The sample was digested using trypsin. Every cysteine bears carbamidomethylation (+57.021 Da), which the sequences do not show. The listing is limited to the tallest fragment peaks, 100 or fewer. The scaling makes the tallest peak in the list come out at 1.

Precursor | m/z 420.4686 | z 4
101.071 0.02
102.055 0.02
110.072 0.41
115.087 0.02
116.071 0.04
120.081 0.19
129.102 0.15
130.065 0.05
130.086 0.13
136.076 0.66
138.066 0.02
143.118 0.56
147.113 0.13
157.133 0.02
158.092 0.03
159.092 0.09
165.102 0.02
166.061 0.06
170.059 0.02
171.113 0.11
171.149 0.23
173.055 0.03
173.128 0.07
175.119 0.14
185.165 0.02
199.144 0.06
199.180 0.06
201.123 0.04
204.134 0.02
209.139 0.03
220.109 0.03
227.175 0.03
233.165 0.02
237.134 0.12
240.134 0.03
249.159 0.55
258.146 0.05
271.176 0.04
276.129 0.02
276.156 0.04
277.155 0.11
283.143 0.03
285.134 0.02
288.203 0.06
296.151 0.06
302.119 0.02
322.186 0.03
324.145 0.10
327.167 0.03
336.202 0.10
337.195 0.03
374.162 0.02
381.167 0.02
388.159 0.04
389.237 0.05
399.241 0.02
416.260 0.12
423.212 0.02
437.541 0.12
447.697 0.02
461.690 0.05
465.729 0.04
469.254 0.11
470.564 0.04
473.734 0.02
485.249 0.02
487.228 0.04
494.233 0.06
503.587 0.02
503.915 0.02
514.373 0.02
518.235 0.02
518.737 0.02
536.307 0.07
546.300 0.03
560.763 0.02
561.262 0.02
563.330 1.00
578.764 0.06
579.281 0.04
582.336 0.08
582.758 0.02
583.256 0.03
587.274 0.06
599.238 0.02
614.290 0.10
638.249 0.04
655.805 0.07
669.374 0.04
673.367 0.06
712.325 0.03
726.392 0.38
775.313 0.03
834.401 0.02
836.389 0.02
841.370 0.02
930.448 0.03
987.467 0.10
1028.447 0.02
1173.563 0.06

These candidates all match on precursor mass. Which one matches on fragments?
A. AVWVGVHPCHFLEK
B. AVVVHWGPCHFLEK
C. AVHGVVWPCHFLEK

Choice B (AVVVHWGPCHFLEK). Tally of matched b and y ions: 9 for A, 16 for B and 10 for C.

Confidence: 99%
Peak labels: y(1) at 147.113; y(2) at 276.156; y(3) at 389.237; y(4) at 536.307; y(5) at 673.367; y(7) at 930.448; y(7)^2 at 465.729; y(8) at 987.467; y(8)^2 at 494.233; y(9) at 1173.563; y(9)^2 at 587.274; y(10)^2 at 655.805; y(10)^3 at 437.541; y(11)^3 at 470.564; y(12)^3 at 503.587; b(2) at 171.113; y(1)-H2O at 129.102; y(1)-NH3 at 130.086; y(2)-H2O at 258.146; y(9)-NH3^2 at 578.764; a(2) at 143.118; internal-VVH at 336.202; internal-HWG at 381.167; internal-VHW at 423.212; E immonium at 102.055; H immonium at 110.072; F immonium at 120.081; W immonium at 159.092